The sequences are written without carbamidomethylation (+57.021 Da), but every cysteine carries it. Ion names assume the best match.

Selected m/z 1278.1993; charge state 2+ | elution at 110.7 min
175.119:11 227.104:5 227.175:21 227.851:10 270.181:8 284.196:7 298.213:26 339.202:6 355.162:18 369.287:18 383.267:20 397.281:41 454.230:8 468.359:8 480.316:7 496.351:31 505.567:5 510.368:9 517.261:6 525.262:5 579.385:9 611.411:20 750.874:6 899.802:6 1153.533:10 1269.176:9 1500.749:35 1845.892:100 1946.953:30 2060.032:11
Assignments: y4 = 454.230; y5 = 525.262; y11 = 1153.533; y14 = 1500.749; y14²⁺ = 750.874; y17 = 1845.892; y18 = 1946.953; y19 = 2060.032; b2 = 227.175; b3 = 298.213; b4 = 397.281; b5 = 496.351; a4 = 369.287; p-H2O²⁺ = 1269.176; internal AVV = 270.181; internal LAV = 284.196; internal LAVV = 383.267
Call: LLAVVLTPFTPHIADEIAEAYGSK
How sure: good
PTMs: none
Calculated monoisotopic mass: 2554.3683 Da
Error: +6.2 ppm
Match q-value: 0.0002
Organism: Myxococcus xanthus
Precursor neutral mass: 2554.384 Da
Residues whose order the peaks leave open: P8-T10, P11-I13, A14-E19, Y21-K24

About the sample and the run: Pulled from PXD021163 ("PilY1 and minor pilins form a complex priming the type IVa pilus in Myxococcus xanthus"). The sample was obtained from Myxococcus xanthus DK 1622. Conditions of this sample: strain: DK1622 derivative. Enzyme: trypsin. MS/MS acquired on Q Exactive.